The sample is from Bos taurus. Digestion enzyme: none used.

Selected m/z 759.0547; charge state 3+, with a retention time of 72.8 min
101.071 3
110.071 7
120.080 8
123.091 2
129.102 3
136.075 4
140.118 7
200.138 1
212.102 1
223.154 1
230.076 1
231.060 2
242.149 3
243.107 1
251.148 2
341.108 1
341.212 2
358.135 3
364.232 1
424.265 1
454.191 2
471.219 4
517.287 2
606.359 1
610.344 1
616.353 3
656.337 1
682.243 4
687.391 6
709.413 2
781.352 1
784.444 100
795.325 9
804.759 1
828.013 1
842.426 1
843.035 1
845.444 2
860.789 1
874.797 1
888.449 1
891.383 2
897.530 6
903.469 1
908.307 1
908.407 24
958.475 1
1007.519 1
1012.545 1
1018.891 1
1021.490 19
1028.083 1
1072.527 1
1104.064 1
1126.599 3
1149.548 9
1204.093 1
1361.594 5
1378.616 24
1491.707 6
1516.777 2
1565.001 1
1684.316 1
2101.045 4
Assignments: 784.444 (y7) | 908.407 (b8) | 1378.616 (b12) | 1021.490 (b9) | 1149.548 (b10) | 795.325 (b7) | 110.071 (immonium H) | 1491.707 (b13) | 897.530 (y8) | 687.391 (y6) | 1361.594 (b12-NH3) | 471.219 (int. LQND) | 2101.045 (b18) | 682.243 (b6) | 358.135 (int. QND) | 1126.599 (y10) | 242.149 (int. LQ) | 616.353 (y5) | 101.071 (immonium Q) | 517.287 (y4) | 891.383 (b8-NH3) | 251.148 (int. HL) | 709.413 (int. PAVRWV) | 231.060 (b2) | 223.154 (int. HL-CO) | 230.076 (int. ND) | 243.107 (int. QN) | 610.344 (int. PAVRW) | 1012.545 (y9) | 424.265 (int. PAVR) | 364.232 (int. HLL)
Best match: DDEANHLLLQNDLPAVRWVG (confident, 99%)
Modifications: none
Monoisotopic mass: 2274.1393 Da
Mass error: +1.3 ppm
Backbone bonds with an ion: 13 of 19
Protein's organism: Bos taurus
Precursor neutral mass: 2274.142 Da
Order taken from the database: E3-H6, R17-W18, V19-G20